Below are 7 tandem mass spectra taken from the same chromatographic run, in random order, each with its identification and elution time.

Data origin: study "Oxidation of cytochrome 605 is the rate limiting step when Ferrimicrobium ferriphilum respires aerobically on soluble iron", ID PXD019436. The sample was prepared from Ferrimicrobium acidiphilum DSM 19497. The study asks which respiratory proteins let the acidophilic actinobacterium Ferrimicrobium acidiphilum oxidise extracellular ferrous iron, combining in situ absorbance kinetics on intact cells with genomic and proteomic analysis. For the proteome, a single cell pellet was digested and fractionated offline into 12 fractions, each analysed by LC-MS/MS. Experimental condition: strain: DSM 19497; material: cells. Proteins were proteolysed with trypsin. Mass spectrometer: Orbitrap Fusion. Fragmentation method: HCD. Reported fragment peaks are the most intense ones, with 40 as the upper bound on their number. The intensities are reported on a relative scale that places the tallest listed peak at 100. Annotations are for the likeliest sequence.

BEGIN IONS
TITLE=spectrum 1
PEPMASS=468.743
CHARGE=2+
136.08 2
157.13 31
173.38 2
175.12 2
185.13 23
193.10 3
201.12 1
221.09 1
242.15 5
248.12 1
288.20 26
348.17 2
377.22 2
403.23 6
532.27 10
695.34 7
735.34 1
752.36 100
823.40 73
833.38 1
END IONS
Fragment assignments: 136.08 = imm Y, 157.13 = a(2), 175.12 = y(1), 185.13 = b(2), 193.10 = int. GY-CO, 221.09 = int. GY, 242.15 = b(3), 288.20 = y(2), 348.17 = y(5)²⁺, 403.23 = y(3), 532.27 = y(4), 695.34 = y(5), 752.36 = y(6), 823.40 = y(7)
Potential peptides:
1. IAGYEDLR - 99%
RT: 25.4 min

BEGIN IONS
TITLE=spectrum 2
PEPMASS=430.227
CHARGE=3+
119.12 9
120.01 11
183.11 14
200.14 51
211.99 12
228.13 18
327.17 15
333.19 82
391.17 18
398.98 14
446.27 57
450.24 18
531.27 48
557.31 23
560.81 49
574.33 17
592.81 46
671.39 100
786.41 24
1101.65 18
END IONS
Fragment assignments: 200.14 = a(2), 228.13 = b(2), 333.19 = y(3), 446.27 = y(4), 531.27 = y(9)²⁺, 557.31 = y(5)-NH3, 574.33 = y(5), 671.39 = y(6), 786.41 = y(7)
Potential peptides:
1. NLM[Oxidation]KDPQIGTR - 99%
RT: 19.5 min

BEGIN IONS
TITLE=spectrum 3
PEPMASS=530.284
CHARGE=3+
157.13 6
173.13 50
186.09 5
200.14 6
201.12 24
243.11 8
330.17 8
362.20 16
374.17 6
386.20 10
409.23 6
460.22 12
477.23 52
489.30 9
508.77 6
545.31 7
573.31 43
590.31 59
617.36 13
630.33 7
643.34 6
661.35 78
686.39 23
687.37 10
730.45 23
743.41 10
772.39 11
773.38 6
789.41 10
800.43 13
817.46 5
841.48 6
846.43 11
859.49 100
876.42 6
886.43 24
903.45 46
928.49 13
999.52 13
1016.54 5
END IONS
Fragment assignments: 186.09 = int. GQ, 200.14 = b(2), 243.11 = int. GGQ, 362.20 = y(3), 374.17 = int. EMI, 386.20 = y(7)-H2O²⁺, 460.22 = b(4), 477.23 = y(4), 508.77 = y(10)²⁺, 545.31 = a(5), 573.31 = b(5), 590.31 = y(5), 643.34 = y(6)-H2O, 661.35 = y(6), 686.39 = b(6), 743.41 = b(7), 772.39 = y(7)-NH3, 789.41 = y(7), 800.43 = b(8), 846.43 = y(8), 886.43 = y(9)-NH3, 903.45 = y(9), 928.49 = b(9), 999.52 = b(10), 1016.54 = y(10)
Potential peptides:
1. AKEMILGGQAIDSQK - 99%
Looks chimeric with: TVEIQAGLTK, 2+, precursor 530.31. Ions: 201.12 = b(2), 330.17 = b(3), 489.30 = y(5), 617.36 = y(6), 730.45 = y(7), 859.49 = y(8)
RT: 24.4 min

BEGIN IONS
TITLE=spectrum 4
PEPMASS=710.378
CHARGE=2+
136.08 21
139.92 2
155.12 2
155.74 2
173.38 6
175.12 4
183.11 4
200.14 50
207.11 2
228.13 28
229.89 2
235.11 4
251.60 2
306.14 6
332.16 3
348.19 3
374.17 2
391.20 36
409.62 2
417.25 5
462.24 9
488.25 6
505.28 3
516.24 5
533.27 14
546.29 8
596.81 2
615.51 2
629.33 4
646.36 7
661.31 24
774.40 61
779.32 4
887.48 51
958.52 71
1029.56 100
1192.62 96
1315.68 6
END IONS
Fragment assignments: 136.08 = imm Y, 175.12 = y(1), 200.14 = a(2), 207.11 = int. YA-CO, 228.13 = b(2), 235.11 = int. YA, 306.14 = int. YAA, 348.19 = int. LYA, 374.17 = b(3)-NH3, 391.20 = b(3), 417.25 = y(3), 462.24 = b(4), 505.28 = a(5), 516.24 = b(5)-NH3, 533.27 = b(5), 546.29 = y(4), 596.81 = y(10)²⁺, 629.33 = b(6)-NH3, 646.36 = b(6), 661.31 = y(5), 774.40 = y(6), 887.48 = y(7), 958.52 = y(8), 1029.56 = y(9), 1192.62 = y(10)
Potential peptides:
1. NLYAAILDEIER - 99%
RT: 44.3 min

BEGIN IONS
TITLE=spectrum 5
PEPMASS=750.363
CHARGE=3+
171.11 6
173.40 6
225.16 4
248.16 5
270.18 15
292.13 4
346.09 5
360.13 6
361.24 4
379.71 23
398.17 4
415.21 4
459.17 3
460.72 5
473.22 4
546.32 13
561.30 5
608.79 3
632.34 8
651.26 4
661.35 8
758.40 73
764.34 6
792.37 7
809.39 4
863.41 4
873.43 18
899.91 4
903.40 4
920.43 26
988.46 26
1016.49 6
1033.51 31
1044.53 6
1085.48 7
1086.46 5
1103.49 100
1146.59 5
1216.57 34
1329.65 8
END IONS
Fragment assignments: 171.11 = b(2), 248.16 = y(2), 270.18 = b(3), 292.13 = int. YQ, 346.09 = int. DDD, 360.13 = int. QAC[Carbamidomethyl], 361.24 = y(3), 379.71 = y(7)²⁺, 398.17 = int. PDGQ, 459.17 = int. IDDD, 473.22 = int. AC[Carbamidomethyl]QL, 546.32 = y(5), 561.30 = b(5), 608.79 = y(11)²⁺, 632.34 = b(6), 661.35 = y(6), 758.40 = y(7), 792.37 = b(7), 873.43 = y(8), 899.91 = y(16)-H2O²⁺, 903.40 = b(8)-NH3, 920.43 = b(8), 988.46 = y(9), 1016.49 = b(9)-NH3, 1033.51 = b(9), 1085.48 = y(10)-H2O, 1086.46 = y(10)-NH3, 1103.49 = y(10), 1146.59 = b(10), 1216.57 = y(11), 1329.65 = y(12)
Potential peptides:
1. GLVYQAC[Carbamidomethyl]QLIDDDPDGQLTK - 99%
RT: 36.4 min

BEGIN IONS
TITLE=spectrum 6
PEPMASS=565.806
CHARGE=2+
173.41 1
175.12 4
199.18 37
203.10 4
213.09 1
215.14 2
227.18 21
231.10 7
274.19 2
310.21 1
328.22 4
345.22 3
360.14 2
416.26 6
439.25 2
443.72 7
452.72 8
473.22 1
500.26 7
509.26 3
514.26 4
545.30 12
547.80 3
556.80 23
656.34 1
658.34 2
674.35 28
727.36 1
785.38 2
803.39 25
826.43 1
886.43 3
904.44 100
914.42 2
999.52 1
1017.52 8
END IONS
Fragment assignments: 175.12 = y(1), 199.18 = a(2), 203.10 = int. TE-CO, 213.09 = int. TE-H2O, 215.14 = int. LT, 227.18 = b(2), 231.10 = int. TE, 274.19 = y(2), 310.21 = b(3)-H2O, 328.22 = b(3), 345.22 = y(3), 360.14 = int. TEE, 416.26 = y(4), 439.25 = b(4)-H2O, 443.72 = y(8)-H2O²⁺, 452.72 = y(8)²⁺, 473.22 = int. LTEE, 500.26 = y(9)-H2O²⁺, 509.26 = y(9)²⁺, 545.30 = y(5), 556.80 = prec-H2O²⁺, 656.34 = y(6)-H2O, 674.35 = y(6), 785.38 = y(7)-H2O, 803.39 = y(7), 886.43 = y(8)-H2O, 904.44 = y(8), 999.52 = y(9)-H2O, 1017.52 = y(9)
Potential peptides:
1. LLTEEEAAVR - 99%
RT: 26.6 min

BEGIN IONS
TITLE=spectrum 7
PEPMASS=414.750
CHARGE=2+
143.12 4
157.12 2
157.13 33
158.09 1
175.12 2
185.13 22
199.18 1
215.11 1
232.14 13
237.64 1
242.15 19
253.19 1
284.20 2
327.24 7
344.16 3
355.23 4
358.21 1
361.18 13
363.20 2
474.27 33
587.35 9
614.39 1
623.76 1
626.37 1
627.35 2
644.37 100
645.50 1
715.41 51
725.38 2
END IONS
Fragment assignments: 157.13 = a(2), 158.09 = y(1)-NH3, 175.12 = y(1), 185.13 = b(2), 215.11 = y(2)-NH3, 232.14 = y(2), 237.64 = y(4)²⁺, 242.15 = b(3), 284.20 = int. GLI, 327.24 = a(4), 344.16 = y(3)-NH3, 355.23 = b(4), 358.21 = y(7)²⁺, 361.18 = y(3), 474.27 = y(4), 587.35 = y(5), 627.35 = y(6)-NH3, 644.37 = y(6), 715.41 = y(7)
Potential peptides:
1. LAGLIEGR - 99%
RT: 25.0 min